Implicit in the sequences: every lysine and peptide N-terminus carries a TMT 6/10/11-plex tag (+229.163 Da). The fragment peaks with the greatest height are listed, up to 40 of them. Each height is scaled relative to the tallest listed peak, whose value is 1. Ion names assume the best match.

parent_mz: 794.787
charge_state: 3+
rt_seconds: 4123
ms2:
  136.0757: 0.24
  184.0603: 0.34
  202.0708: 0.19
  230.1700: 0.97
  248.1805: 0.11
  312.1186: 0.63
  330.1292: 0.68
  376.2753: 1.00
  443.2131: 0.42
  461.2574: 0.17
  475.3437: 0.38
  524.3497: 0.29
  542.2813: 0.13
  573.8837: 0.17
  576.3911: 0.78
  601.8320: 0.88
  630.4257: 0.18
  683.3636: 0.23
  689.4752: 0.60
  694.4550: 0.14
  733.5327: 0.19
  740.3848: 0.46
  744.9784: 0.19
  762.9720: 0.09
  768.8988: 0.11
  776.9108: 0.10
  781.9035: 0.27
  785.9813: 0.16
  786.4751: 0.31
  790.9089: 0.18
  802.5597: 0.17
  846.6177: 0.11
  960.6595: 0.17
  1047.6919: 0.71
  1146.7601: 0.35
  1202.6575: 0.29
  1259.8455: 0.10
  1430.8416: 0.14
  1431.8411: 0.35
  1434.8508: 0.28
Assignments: y1 +K = 376.2753, y2 +V = 475.3437, y3 +T = 576.3911, y4 +L = 689.4752, y5 +L = 802.5597, b9 = 1202.6575, b9++ = 601.8320, b10++ +Y = 683.3636, b11++ +N = 740.3848, b12++ +T = 790.9089, b12-H2O++ = 781.9035, imm(Y) = 136.0757, cleaved tag = 230.1700
Possible sequences:
  ARTEIVSTDYNTLLTVK - very high, 99%
PTMs: only the fixed ones
Formula: C100[13C]8H182N24[15N]2O33
Calculated mass: 2381.3572 Da
Explained intensity: 49%
Protein match: Titin (TTN, A0A5F5PKC5)
Taxon: Equus caballus
Order taken from the database: A1-D9

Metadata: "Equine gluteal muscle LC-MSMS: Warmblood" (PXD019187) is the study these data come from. Taxon: Equus caballus. Conditions of this sample: strain: Warmblood; material: gluteus medius muscle; mixed groups: myofibrillar myopathy and control horses in one TMT10 set; extract: RIPA buffer protein extract, tryptic peptides. Enzyme: trypsin. The mass spectrometer was Q Exactive HF.